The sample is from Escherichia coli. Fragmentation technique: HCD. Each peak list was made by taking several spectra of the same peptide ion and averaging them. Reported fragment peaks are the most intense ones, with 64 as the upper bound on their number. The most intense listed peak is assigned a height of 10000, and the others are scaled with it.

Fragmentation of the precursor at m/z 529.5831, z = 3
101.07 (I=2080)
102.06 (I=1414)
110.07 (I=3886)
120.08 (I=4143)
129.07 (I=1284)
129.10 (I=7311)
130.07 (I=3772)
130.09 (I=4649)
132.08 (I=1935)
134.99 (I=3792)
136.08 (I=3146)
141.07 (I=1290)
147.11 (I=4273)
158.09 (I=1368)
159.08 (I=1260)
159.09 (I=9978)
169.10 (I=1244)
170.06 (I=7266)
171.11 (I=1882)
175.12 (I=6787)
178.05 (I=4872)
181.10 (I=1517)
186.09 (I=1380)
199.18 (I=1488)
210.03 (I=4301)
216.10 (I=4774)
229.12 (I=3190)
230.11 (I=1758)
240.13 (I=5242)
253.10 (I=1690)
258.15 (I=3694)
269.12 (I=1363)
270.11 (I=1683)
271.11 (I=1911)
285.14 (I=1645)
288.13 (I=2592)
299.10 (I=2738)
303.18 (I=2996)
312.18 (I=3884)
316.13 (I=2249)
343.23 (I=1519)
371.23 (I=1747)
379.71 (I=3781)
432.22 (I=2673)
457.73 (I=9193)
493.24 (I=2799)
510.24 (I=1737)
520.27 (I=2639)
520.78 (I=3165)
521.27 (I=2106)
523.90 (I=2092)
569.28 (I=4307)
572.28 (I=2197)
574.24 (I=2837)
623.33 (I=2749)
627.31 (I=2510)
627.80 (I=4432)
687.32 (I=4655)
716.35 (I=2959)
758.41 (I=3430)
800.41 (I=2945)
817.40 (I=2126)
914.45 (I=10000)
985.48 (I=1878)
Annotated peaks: y1 175.12, y2 303.18, y3 432.22, y4 569.28, y4^2+ 285.14, y5 716.35, y6 817.40, y7 914.45, y7^2+ 457.73, y8 985.48, y8^2+ 493.24, y10^2+ 572.28, b2 316.13, y1-NH3 158.09, y11-H2O^2+ 627.31, y11-NH3^2+ 627.80, a2 288.13, int. GTA 230.11, imm. Q 101.07, imm. E 102.06, imm. H 110.07, imm. F 120.08, imm. W 159.09
Peptide candidates: {"WEQGTAPTFHEQR": "firm"}
Mods: none
Calculated monoisotopic mass: 1585.7274 Da